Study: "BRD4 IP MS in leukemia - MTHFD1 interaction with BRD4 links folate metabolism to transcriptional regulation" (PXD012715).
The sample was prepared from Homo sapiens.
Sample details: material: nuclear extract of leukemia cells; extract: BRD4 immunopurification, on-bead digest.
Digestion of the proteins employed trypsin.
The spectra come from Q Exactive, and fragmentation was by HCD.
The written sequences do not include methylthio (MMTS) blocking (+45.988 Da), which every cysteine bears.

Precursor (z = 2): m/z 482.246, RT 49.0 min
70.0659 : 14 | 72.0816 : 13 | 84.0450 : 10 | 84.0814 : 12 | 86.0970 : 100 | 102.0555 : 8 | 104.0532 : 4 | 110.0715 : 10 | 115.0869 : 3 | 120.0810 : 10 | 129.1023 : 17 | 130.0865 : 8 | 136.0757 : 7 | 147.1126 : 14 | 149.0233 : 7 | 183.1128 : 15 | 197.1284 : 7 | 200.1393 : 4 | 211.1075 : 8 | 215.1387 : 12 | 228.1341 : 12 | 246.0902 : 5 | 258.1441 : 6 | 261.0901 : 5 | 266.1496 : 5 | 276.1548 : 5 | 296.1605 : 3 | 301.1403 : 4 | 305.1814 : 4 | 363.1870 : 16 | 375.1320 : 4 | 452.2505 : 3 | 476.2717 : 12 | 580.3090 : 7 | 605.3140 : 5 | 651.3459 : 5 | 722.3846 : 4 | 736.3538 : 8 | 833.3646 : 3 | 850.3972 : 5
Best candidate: LNMELSEK
Estimated probability: 99%
Mods: none | Backbone bonds with an ion: 7 of 7 | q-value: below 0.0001 | Precursor neutral mass: 962.477 Da | Order taken from the database: none
Identified fragments: 84.05: immonium E-H2O; 84.08: immonium K-NH3; 86.10: immonium L/I; 102.06: immonium E; 104.05: immonium M; 129.10: y1-H2O; 130.09: y1-NH3; 147.11: y1; 200.14: a2; 211.11: b2-NH3; 228.13: b2; 246.09: int. NM; 258.14: y2-H2O; 261.09: int. ME; 276.15: y2; 363.19: y3; 375.13: int. NME; 476.27: y4; 605.31: y5; 736.35: y6; 833.36: y7-NH3; 850.40: y7